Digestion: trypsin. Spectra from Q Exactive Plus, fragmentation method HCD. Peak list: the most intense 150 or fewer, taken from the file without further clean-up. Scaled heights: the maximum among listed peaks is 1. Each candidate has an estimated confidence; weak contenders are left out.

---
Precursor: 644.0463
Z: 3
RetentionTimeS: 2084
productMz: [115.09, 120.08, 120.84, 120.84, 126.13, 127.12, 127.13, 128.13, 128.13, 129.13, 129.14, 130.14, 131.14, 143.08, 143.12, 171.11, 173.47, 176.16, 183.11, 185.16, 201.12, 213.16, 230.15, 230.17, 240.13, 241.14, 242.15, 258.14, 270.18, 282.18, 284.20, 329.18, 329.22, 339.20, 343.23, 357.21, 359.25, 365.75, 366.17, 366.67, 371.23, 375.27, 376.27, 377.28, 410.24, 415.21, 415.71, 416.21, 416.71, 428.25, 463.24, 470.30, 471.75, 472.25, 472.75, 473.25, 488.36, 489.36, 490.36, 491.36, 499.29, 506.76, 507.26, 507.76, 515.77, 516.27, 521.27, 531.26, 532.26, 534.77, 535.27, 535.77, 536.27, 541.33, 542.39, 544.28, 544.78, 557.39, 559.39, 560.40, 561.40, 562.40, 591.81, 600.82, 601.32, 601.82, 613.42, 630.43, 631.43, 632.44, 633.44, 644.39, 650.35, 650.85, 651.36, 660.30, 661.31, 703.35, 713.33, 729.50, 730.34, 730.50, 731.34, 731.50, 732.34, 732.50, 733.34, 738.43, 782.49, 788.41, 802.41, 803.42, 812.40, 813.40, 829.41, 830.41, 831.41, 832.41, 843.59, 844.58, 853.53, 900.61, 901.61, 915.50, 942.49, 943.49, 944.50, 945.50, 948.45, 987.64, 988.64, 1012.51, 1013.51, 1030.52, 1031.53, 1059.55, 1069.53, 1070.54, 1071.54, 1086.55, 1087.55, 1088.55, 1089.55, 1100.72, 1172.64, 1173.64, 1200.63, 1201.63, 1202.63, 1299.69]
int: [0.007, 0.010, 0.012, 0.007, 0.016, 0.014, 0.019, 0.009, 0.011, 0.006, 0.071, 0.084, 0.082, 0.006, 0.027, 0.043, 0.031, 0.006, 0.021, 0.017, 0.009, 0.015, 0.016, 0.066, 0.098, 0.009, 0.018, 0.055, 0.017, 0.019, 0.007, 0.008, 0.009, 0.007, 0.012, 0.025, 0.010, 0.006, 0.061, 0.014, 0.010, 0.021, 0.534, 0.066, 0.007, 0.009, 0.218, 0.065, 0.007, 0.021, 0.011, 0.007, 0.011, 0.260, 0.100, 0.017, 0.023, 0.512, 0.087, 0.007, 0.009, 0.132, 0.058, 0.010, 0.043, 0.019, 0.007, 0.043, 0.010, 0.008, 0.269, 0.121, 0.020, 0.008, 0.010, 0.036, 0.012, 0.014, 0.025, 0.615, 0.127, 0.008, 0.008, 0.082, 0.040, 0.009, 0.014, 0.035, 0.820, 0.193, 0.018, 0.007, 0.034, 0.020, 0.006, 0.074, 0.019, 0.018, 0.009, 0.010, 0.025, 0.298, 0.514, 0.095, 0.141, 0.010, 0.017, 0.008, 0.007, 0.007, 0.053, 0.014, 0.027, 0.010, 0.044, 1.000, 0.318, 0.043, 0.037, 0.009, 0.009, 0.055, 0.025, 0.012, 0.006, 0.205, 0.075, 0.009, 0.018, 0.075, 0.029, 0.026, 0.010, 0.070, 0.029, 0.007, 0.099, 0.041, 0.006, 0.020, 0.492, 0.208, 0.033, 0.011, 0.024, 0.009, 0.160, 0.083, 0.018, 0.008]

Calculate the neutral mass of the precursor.
The neutral mass is 1929.117 Da, from (m/z − 1.00728) × 3.

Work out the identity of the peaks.
- y(1), 376.27
- y(2), 489.36
- y(3), 560.40
- y(4), 631.43
- y(5), 730.50
- y(5)++, 365.75
- y(6), 843.59
- y(7), 900.61
- y(8), 987.64
- y(9), 1100.72
- b(3), 531.26
- b(4), 660.30
- b(5), 731.34
- b(6), 830.41
- b(7), 943.49
- b(8), 1030.52
- b(9), 1087.55
- b(10), 1200.63
- b(11), 1299.69
- y(1)-NH3, 359.25
- y(3)-H2O, 542.39
- y(4)-H2O, 613.42
- b(5)-H2O, 713.33
- b(6)-H2O, 812.40
- b(8)-H2O, 1012.51
- b(9)-H2O, 1069.53
- a(5), 703.35
- a(6), 802.41
- a(7), 915.50
- a(9), 1059.55
- a(10), 1172.64
- internal AA-CO, 115.09
- internal AA, 143.08
- internal AV-CO, 143.12
- internal AV, 171.11
- internal IS-H2O, 183.11
- internal VI-CO, 185.16
- internal IS, 201.12
- internal VI, 213.16
- internal ISG-H2O, 240.13
- internal VAA, 242.15
- internal ISG, 258.14
- internal GLV, 270.18
- internal AVI, 284.20
- internal VISG, 357.21
- internal AVIS, 371.23
- cleaved tag, 230.17
- reporter ion, 126.13
- reporter ion, 127.12
- reporter ion, 127.13
- reporter ion, 128.13
- reporter ion, 128.13
- reporter ion, 129.13
- reporter ion, 129.14
- reporter ion, 130.14
- reporter ion, 131.14
- internal ISG-H2O 13C, 241.14
- y(1) 13C, 377.28
- y(2) 13C, 490.36
- y(2) 13C2, 491.36
- b(3) 13C, 532.26
- y(3) 13C, 561.40
- y(3) 13C2, 562.40
- y(4) 13C, 632.44
- y(4) 13C2, 633.44
- b(4) 13C, 661.31
- y(5) 13C, 731.50
- b(5) 13C, 732.34
- y(5) 13C2, 732.50
- b(5) 13C2, 733.34
- a(6) 13C, 803.42
- b(6)-H2O 13C, 813.40
- b(6) 13C, 831.41
- b(6) 13C2, 832.41
- y(6) 13C, 844.58
- y(7) 13C, 901.61
- b(7) 13C, 944.50
- b(7) 13C2, 945.50
- y(8) 13C, 988.64
- b(8)-H2O 13C, 1013.51
- b(8) 13C, 1031.53
- b(9)-H2O 13C, 1070.54
- b(9)-H2O 13C2, 1071.54
- b(9) 13C, 1088.55
- b(9) 13C2, 1089.55
- a(10) 13C, 1173.64
- b(10) 13C, 1201.63
- b(10) 13C2, 1202.63

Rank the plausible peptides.
(+229.16)-EGDEAVISGLVAALK(+229.16), probability 99%

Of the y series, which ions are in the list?
y1, y2, y3, y4, y5, y6, y7, y8 and y9.

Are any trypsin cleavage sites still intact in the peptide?
Missed cleavages: none.

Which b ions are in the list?
b3, b4, b5, b6, b7, b8, b9, b10 and b11.